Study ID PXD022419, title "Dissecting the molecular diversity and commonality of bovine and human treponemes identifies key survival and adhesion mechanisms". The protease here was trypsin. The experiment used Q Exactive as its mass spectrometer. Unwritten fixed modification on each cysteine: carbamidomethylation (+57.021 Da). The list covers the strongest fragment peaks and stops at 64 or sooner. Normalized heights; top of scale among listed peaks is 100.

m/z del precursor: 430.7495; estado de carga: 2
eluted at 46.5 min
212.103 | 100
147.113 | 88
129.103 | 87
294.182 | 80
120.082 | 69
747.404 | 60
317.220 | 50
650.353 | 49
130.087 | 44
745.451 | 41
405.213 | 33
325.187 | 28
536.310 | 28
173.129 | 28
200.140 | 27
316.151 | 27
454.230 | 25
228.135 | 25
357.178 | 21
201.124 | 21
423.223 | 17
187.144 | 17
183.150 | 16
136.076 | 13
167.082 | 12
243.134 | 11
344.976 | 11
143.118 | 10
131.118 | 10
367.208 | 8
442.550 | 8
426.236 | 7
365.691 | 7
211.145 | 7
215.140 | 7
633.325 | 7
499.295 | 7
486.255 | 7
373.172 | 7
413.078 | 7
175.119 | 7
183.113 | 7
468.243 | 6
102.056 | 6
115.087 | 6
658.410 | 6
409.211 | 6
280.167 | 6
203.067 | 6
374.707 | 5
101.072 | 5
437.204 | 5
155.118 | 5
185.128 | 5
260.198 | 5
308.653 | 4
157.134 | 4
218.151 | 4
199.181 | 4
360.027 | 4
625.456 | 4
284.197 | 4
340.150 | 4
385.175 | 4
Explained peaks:
y1 +K	147.11
y2 +F	294.18
y3 +E	423.22
y4 +I	536.31
y5 +N	650.35
y6 +P	747.40
b2 +LP	211.15
b3 +N	325.19
y1-H2O	129.10
y1-NH3	130.09
y3-H2O	405.21
y5-NH3	633.33
y6-NH3²⁺	365.69
a2	183.15
internal NI-CO	200.14
internal PN	212.10
internal IE-CO	215.14
internal NI	228.14
internal IE	243.13
internal NIE	357.18
internal PNIE	454.23
imm(E)	102.06
imm(F)	120.08
Top candidate: LPNIEFK, high
Calculated monoisotopic mass: 859.4804 Da | Share of listed intensity explained: 68% | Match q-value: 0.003 | From protein: Proline--tRNA ligase (proS, A0AA87NRP9) | Residues: 540-546 | Order taken from the database: none